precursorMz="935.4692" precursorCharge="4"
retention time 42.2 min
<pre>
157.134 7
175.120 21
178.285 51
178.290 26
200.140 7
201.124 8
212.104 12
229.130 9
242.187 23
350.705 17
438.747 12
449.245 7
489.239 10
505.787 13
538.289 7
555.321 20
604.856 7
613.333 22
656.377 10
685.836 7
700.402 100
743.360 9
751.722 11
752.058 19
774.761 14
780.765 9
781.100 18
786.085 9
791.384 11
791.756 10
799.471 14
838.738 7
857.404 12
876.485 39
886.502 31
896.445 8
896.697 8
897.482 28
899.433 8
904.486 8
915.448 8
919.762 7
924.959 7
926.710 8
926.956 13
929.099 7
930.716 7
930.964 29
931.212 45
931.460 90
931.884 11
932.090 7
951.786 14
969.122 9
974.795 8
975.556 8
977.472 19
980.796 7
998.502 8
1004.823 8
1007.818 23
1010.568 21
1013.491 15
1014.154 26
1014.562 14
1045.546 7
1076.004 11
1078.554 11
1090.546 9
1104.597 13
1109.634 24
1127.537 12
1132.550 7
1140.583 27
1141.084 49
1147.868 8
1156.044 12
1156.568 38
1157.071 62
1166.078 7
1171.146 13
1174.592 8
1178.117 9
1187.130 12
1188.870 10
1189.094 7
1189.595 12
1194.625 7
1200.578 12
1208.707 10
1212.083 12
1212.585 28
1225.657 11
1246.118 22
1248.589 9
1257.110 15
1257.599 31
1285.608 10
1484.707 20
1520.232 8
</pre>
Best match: GVSFEIEHVEKDNPPQDLIDLNPNQSVPTLVDR with an aluminium ion in place of three protons (+23.958 Da); the site is not settled [0.40]
Neutral mass: 3737.848 Da
Fragment assignments: 175.120 = y1, 350.705 = y6++, 613.333 = y11++, 685.836 = b12++, 700.402 = y6, 791.384 = b14++, 799.471 = y7, 838.738 = b22+++, 886.502 = y8, 896.445 = y31++++, 896.697 = y31++++ iso1, 899.433 = b8, 930.964 = parent-H2O++++, 931.212 = parent-NH3++++, 931.460 = parent-NH3++++ iso1, 951.786 = b25+++, 980.796 = b26+++, 998.502 = b9, 1014.562 = y9, 1127.537 = b10, 1200.578 = b21++, 1225.657 = y11, 1248.589 = b22-H2O++, 1257.599 = b22++, 1484.707 = b13, 1520.232 = b27++

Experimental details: Species sampled: Escherichia coli. The study examines how the 30S ribosomal subunit is recruited to mRNAs by ribosomal protein bS1 and RNA polymerase, combining cryo-EM, single-molecule fluorescence and whole-cell cross-linking mass spectrometry. These runs are peptide size-exclusion fractions of one cross-linked E. coli sample enriched by RNA polymerase (RpoB) pull-down, each injected once or twice. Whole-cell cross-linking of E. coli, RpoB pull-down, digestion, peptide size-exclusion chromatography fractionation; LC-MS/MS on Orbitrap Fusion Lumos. Experimental condition: fraction: peptide SEC fraction 5. Protein cleavage by trypsin. Fragmentation by HCD; spectra measured on Orbitrap Fusion Lumos.